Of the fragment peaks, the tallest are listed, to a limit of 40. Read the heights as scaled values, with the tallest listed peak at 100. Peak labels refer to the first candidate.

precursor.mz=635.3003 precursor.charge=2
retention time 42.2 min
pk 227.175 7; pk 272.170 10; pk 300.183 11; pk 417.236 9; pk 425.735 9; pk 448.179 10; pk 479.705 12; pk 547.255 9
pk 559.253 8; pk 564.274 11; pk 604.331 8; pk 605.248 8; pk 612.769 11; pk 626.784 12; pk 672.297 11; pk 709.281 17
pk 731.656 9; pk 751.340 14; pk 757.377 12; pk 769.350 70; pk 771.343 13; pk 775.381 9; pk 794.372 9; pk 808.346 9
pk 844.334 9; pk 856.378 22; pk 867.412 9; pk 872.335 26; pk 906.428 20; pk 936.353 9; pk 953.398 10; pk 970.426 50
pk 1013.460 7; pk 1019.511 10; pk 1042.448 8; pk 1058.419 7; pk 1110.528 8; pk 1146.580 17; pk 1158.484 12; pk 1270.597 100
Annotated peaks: y6 = 769.350, y8 = 970.426, y7 = 856.378, y8-CH4SO = 906.428, y6-H2O = 751.340, precursor-NH3^2 = 626.784, y5 = 672.297, y8-NH3 = 953.398, y9-CH4SO = 1019.511
Rank 1: WLNSPNTYM[+15.9949]K - probable
Modifications: oxidation on M9
Calculated monoisotopic mass: 1268.5860 Da
Precursor mass error: +0.1 ppm
Intensity explained: 34%
Cleavages seen: 4 of 9
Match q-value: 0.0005
From protein: Gamma-adducin (ADD3, Q9UEY8)
Taxon: Homo sapiens

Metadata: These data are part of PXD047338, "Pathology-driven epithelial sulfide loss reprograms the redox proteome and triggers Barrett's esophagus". The sample originates from Homo sapiens. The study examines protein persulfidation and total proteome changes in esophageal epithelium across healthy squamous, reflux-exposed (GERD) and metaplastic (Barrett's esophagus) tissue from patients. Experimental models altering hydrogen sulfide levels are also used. Recorded for this sample: material: esophageal biopsy. Enzymatic digestion was performed using trypsin. Note that the instrument was timsTOF Pro 2.